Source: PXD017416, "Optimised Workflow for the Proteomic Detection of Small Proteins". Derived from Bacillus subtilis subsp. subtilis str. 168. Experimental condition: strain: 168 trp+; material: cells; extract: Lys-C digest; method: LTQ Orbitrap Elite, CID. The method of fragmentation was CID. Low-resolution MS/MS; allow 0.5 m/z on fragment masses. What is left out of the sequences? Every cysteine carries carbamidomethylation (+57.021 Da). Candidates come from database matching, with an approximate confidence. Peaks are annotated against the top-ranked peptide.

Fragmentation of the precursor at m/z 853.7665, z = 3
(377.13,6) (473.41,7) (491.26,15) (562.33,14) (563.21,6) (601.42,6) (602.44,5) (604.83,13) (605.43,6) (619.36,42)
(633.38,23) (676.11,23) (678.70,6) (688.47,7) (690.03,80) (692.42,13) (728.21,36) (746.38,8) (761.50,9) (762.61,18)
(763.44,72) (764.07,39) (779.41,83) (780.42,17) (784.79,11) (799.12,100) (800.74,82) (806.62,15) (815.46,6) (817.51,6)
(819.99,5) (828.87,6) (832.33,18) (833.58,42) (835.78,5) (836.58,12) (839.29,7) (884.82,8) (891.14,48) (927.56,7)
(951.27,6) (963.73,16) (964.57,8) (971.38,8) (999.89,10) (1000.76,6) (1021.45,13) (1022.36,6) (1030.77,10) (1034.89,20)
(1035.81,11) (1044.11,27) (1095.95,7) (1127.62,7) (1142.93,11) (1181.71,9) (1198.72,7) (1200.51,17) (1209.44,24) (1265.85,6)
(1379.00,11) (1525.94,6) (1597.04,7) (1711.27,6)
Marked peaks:
y_3 +TEK 377.13
y_4 +N 491.26
y_5 +A 562.33
y_6 +G 619.36
y_7 +C 779.41
y_11 1181.71
y_19 2+ 1030.77
y_22 2+ +PLF 1209.44
y_22 3+ 806.62
b_11 1265.85
b_11 2+ 633.38
b_12 2+ +L 690.03
b_13 +F 1525.94
b_13 2+ 763.44
b_14 +A 1597.04
b_14 2+ 799.12
b_16 2+ +LA 891.14
b_18 2+ +CG 999.89
b_19 2+ +A 1034.89
b_21 2+ +NT 1142.93
y_6-H2O 601.42
y_8-H2O 832.33
y_5 isotope 563.21
Suggested sequence: [+43.0058]-VPLFGICLGHQLFALACGANTEK (80%)
Precursor neutral mass: 2558.278 Da